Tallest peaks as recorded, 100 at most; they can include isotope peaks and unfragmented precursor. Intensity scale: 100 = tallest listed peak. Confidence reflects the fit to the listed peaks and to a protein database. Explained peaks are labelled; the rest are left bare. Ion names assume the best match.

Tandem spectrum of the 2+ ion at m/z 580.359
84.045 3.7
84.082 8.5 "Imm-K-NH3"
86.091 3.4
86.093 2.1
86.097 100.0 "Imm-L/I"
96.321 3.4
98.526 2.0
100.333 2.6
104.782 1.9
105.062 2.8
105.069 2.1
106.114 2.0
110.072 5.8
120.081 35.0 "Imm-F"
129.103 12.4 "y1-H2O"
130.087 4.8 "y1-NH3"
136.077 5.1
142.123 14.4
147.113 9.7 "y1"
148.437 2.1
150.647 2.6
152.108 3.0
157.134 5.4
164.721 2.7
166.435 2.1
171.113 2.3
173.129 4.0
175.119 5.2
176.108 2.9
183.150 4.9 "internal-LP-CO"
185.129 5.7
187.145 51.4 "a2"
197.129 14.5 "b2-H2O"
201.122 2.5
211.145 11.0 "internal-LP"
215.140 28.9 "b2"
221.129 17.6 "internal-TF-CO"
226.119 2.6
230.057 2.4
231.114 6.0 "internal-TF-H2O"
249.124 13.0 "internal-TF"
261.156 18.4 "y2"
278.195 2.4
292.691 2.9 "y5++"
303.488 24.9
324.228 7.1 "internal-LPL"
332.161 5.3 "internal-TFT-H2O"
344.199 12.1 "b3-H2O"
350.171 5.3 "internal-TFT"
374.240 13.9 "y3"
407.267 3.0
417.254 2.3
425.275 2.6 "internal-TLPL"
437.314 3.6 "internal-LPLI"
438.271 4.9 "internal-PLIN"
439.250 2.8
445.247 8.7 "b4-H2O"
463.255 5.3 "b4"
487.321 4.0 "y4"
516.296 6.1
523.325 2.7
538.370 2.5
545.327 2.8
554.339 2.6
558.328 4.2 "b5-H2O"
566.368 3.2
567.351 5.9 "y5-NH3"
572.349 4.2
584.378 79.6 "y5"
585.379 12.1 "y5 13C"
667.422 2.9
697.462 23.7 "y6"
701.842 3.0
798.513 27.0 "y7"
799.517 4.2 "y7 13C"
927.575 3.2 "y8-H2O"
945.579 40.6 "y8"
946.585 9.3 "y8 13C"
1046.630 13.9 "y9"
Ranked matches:
* ITFTLPLINK, 99%
Mods: none; Share of listed intensity explained: 80%; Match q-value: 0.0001; Source protein: Probable 6-phosphogluconolactonase (Pgls, Q9VZ64); Protein positions: 178-187; Protein's organism: Drosophila melanogaster; Order not fixed by the main ion series: none

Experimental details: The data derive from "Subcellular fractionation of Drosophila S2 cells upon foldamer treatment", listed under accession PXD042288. Species of origin: Drosophila melanogaster. Sample conditions: material: cultured cells; medium: Schneider's Drosophila medium; time: 48 h. The proteins underwent trypsin digestion. Instrument and fragmentation method: Q Exactive HF, HCD.